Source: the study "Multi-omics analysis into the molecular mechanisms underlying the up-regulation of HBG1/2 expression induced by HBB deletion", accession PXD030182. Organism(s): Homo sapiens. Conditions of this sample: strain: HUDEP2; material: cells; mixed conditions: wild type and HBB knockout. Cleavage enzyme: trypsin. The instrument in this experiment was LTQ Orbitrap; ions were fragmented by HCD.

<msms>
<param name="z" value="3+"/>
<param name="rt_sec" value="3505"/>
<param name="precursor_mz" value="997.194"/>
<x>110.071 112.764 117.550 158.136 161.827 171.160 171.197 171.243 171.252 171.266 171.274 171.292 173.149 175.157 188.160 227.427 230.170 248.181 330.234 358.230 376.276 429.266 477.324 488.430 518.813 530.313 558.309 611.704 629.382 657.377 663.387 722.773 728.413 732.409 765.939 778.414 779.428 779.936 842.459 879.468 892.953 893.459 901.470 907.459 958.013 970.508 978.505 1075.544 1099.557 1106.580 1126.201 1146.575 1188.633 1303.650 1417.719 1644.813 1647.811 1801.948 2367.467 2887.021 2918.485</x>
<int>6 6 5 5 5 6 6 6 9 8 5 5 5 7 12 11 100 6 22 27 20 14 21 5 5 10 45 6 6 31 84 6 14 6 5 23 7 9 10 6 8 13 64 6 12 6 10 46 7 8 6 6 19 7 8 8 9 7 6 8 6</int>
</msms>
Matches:
1. [TMT6plex]-QAEVANQETK[TMT6plex]EDLPAEN[Deamidated]GETK[TMT6plex] (high, 99%)
Mods: a TMT 6/10/11-plex tag on the N-terminus, a TMT 6/10/11-plex tag on K10, deamidation on N17 and a TMT 6/10/11-plex tag on K21; Chemical formula: C118[13C]12H212N29[15N]3O47; Share of listed intensity explained: 73%; Protein's organism: Homo sapiens; Neutral mass: 2988.560 Da
Annotation: 376.276 y1+ +K[TMT6plex], 477.324 y2+ +T, 663.387 y4+ +GE, 778.414 y5+ +N[Deamidated], 907.459 y6+ +E, 1075.544 y8+ +PA, 1188.633 y9+ +L, 1303.650 y10+ +D, 358.230 b1+ +[TMT6plex]-Q, 429.266 b2+ +A, 558.309 b3+ +E, 657.377 b4+ +V, 728.413 b5+ +A, 842.459 b6+ +N, 970.508 b7+ +Q, 1099.557 b8+ +E, 1801.948 b12+, 901.470 b12++, 958.013 b13++ +L, 1106.580 b16++ +PAE, 892.953 b12-NH3++, 330.234 a1+, 530.313 a3+, 629.382 a4+, 230.170 whole tag, 893.459 b12-NH3++ isotope